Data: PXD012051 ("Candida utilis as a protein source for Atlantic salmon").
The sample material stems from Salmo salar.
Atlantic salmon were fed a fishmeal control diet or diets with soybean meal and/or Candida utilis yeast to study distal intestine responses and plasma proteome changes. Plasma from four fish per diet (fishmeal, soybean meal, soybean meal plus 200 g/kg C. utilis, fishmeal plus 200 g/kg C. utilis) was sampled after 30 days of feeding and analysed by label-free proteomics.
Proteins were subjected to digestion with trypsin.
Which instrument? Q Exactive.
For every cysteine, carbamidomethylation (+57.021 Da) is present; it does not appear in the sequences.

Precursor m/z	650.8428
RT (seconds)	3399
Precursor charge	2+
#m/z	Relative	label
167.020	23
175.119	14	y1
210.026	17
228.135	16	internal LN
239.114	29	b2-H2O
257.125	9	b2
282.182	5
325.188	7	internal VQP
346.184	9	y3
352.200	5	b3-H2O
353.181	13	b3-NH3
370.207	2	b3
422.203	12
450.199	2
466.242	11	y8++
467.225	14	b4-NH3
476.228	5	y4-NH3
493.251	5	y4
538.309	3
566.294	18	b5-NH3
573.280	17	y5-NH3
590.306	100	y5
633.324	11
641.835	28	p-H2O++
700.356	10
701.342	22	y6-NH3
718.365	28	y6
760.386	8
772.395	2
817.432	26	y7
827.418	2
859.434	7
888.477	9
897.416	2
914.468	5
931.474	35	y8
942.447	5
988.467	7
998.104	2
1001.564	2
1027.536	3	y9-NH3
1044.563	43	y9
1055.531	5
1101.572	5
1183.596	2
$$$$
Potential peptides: {"QQLNVQPFGNR": 0.99}
Mods: none
Calculated mass: 1299.6684 Da
Error: +2.0 ppm
Protein match: Secreted phosphoprotein 24 (spp2, Q710A1)
Location: 145-155